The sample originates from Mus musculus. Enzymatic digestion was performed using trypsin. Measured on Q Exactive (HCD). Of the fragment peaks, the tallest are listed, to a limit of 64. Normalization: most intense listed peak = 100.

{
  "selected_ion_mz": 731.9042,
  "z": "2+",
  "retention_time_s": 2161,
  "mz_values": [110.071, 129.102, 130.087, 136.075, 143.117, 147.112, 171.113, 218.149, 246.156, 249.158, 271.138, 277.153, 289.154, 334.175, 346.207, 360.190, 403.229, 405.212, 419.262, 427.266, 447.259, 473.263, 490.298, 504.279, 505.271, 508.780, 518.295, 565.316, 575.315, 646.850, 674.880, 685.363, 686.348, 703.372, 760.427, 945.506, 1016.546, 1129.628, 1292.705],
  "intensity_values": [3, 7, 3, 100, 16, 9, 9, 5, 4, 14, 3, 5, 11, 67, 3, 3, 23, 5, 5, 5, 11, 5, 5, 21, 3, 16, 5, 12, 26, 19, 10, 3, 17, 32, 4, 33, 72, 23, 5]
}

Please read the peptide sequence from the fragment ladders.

Since the precursor at m/z 731.9042 has charge 2+, its neutral mass is 1461.794 Da.

y series read C-terminus first; origin at water plus a proton (19.018):
y1 147.112: +128.094 = K
y2 218.149: +71.037 = A
y(n) 346.207: +128.058 = a gap (could be Q, or A + G, in either order)
y(n) 403.229: +57.022 = G
y(n) 504.279: +101.050 = T
y(n) 575.315: +71.036 = A
y(n) 703.372: +128.057 = Q
y(n) 945.506: +242.134 = a gap (could be E + L/I, or K + N, in either order)
y(n) 1016.546: +71.040 = A
y(n) 1129.628: +113.082 = L/I
y(n) 1292.705: +163.077 = Y
From the final y ion to the full peptide (MH+): 170.10 = a gap (could be A + V, or G + L/I, in either order)

The b ladder begins at 1.007 (a proton) and is read from the N-terminus:
b2 171.113: +170.106 = a gap (could be A + V, or G + L/I, in either order)
b3 334.175: +163.062 = Y
b4 447.259: +113.084 = L/I
b5 518.295: +71.036 = A
b(n) 760.427: +242.132 = a gap (could be E + L/I, or K + N, in either order)

These singly charged ions give only part of the sequence: (170.106 Da)YLA(242.132 Da)QATG(128.058 Da)AK. Read L as L or I.

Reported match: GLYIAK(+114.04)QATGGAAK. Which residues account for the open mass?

170.106 = GL (calculated 170.106)
242.132 = K(+114.04) (calculated 242.138)
128.058 = GA (calculated 128.059)
The peptide's calculated mass is 1461.794 Da.

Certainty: very high, 99%
Fragment assignments: 129.10 -> y1-H2O, 130.09 -> y1-NH3, 136.08 -> immonium Y, 143.12 -> a2, 147.11 -> y1, 171.11 -> b2, 218.15 -> y2, 249.16 -> internal LY-CO, 277.15 -> internal LY, 334.18 -> b3, 346.21 -> y4, 403.23 -> y5, 419.26 -> a4, 427.27 -> internal IAK(+114.04), 447.26 -> b4, 473.26 -> y9^2+, 490.30 -> a5, 504.28 -> y6, 508.78 -> y10^2+, 518.30 -> b5, 565.32 -> y11^2+, 575.32 -> y7, 646.85 -> y12^2+, 685.36 -> y8-H2O, 686.35 -> y8-NH3, 703.37 -> y8, 760.43 -> b6, 945.51 -> y9, 1016.55 -> y10, 1129.63 -> y11, 1292.71 -> y12